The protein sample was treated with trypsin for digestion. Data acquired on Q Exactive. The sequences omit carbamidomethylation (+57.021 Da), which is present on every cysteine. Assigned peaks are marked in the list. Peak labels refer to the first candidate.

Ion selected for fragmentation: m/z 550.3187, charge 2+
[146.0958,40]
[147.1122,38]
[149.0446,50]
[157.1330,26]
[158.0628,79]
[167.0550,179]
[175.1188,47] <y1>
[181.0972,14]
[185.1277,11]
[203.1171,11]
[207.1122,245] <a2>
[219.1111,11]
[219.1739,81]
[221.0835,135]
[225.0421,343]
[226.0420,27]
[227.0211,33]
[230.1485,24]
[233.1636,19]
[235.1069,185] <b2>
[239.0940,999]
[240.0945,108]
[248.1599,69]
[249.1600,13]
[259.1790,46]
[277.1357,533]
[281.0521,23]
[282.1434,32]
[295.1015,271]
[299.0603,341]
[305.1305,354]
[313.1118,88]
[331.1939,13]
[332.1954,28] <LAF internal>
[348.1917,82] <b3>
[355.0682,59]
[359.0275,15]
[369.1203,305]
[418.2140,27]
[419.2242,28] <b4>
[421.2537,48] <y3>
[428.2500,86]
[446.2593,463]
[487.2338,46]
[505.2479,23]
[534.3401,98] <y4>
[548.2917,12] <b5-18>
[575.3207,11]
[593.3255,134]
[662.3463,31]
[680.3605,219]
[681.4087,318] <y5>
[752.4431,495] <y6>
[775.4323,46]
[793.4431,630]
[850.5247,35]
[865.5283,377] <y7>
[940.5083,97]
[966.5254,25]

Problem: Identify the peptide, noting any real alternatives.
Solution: AYLAFLFVR (secure)